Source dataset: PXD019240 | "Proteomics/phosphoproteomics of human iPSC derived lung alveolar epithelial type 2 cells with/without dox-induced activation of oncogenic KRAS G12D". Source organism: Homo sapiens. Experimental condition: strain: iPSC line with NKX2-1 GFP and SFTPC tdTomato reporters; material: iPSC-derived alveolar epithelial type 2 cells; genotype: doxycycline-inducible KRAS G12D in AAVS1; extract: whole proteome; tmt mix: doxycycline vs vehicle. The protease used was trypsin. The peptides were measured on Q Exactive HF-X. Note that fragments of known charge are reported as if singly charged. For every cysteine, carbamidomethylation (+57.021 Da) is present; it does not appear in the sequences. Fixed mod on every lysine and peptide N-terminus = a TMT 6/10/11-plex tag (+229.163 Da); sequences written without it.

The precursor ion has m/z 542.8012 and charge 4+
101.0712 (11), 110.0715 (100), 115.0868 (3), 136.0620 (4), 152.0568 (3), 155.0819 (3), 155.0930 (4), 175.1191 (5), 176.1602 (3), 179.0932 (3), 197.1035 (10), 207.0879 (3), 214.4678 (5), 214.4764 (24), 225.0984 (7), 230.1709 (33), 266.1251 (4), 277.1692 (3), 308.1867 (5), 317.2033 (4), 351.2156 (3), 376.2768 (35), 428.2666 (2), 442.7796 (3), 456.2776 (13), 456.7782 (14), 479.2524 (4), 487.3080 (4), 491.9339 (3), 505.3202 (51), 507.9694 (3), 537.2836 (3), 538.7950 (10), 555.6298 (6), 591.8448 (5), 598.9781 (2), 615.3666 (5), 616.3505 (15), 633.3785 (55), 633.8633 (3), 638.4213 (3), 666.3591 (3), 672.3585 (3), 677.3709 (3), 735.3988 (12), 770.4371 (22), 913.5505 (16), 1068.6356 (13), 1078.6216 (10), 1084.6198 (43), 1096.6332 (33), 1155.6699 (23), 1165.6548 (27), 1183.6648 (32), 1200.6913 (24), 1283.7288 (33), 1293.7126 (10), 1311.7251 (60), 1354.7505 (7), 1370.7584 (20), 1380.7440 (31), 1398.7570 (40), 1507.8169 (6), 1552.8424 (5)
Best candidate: SRPLATGPSSQSHQEK
Posterior probability: 99%
Also possible: none
Modified residues: only the fixed ones; Elemental formula: C86[13C]8H156N26[15N]2O30; Calculated monoisotopic mass: 2167.1751 Da; Cleavages seen: 10 of 15; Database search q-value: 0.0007; From protein: BRCA1-A complex subunit RAP80 (UIMC1, Q96RL1); Taxon: Homo sapiens; Observed mass: 2167.176 Da
Peak annotations:
imm. H: 110.0715
b_11: 1311.7251
y_3: 633.3785
y_2: 505.3202
b_12: 1398.7570
y_1: 376.2768
tag ion: 230.1709
a_11: 1283.7288
b_9: 1096.6332
b_10: 1183.6648
b_12-H2O: 1380.7440
b_10-H2O: 1165.6548
a_10: 1155.6699
y_4: 770.4371
a_12: 1370.7584
y_3-NH3: 616.3505
b_7++: 456.7782
a_9: 1068.6356
b_2-NH3: 456.2776
imm. Q: 101.0712
b_9-H2O: 1078.6216
b_11-H2O: 1293.7126
internal-SH-CO: 197.1035
internal-SH: 225.0984
y_3-H2O++: 308.1867
y_3-H2O: 615.3666
b_1: 317.2033
y_2-H2O: 487.3080
internal-HQ: 266.1251
b_3-NH3++: 277.1692
internal-SH-H2O: 207.0879
internal-GP: 155.0819
b_6++: 428.2666